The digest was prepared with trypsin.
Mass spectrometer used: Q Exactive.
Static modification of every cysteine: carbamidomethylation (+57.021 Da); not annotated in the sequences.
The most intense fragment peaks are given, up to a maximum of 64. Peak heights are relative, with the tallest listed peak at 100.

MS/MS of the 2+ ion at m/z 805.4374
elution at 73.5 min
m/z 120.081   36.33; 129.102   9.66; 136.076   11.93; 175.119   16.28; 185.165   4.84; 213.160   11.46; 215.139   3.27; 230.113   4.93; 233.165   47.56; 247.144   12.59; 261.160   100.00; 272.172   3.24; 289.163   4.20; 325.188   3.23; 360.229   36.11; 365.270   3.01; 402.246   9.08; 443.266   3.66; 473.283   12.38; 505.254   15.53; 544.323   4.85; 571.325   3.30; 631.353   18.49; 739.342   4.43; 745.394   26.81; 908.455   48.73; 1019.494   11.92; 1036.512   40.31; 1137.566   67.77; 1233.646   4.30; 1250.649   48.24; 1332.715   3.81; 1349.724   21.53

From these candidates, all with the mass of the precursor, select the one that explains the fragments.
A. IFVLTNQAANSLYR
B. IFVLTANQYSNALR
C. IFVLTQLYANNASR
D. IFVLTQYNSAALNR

Option D. Count the b and y ions that match: 7 for A, 8 for B, 8 for C and 14 for D.

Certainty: 0.99
Fragment annotation: 120.081: imm(F); 136.076: imm(Y); 175.119: y1; 185.165: int. VL-CO; 213.160: int. VL; 215.139: int. LT; 230.113: int. TQ; 233.165: a2; 247.144: int. FV; 261.160: b2; 289.163: y2; 360.229: b3; 402.246: y3; 473.283: y4; 544.323: y5; 631.353: y6; 745.394: y7; 908.455: y8; 1019.494: y9-NH3; 1036.512: y9; 1137.566: y10; 1250.649: y11; 1349.724: y12